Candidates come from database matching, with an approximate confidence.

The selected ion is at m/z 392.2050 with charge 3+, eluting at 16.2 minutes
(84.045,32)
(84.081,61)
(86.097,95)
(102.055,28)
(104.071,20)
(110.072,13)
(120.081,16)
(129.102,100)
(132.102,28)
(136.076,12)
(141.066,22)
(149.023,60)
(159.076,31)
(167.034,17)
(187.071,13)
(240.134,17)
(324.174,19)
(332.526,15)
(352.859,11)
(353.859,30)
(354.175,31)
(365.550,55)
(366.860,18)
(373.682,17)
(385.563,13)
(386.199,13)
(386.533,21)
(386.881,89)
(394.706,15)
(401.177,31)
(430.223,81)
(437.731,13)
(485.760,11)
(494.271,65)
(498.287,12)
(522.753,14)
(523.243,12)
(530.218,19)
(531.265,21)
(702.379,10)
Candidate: REDEEKQKL
How sure: weak
Alternative assignments: GTSAREKELSP (very weak)
More than one sequence is compatible with the scan.
Explained peaks (best match): 86.097 is L/I immonium, 84.081 is K-NH3 immonium, 84.045 is E-H2O immonium, 401.177 is b(3)+, 102.055 is E immonium, 132.102 is y(1)+, 386.533 is p-NH3+++, 530.218 is b(4)+, 386.199 is p-H2O+++

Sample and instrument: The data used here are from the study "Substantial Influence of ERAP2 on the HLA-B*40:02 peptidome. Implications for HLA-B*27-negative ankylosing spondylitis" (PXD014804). The sample was taken from Homo sapiens. Experimental condition: strain: HMy2.C1R transfected with HLA-B*40:02; material: B lymphoblastoid cells; extract: HLA class I-bound peptides (W6/32 immunoaffinity, acid elution). The peptides were analyzed without enzymatic digestion. The instrument was Q Exactive, and the fragmentation method was HCD.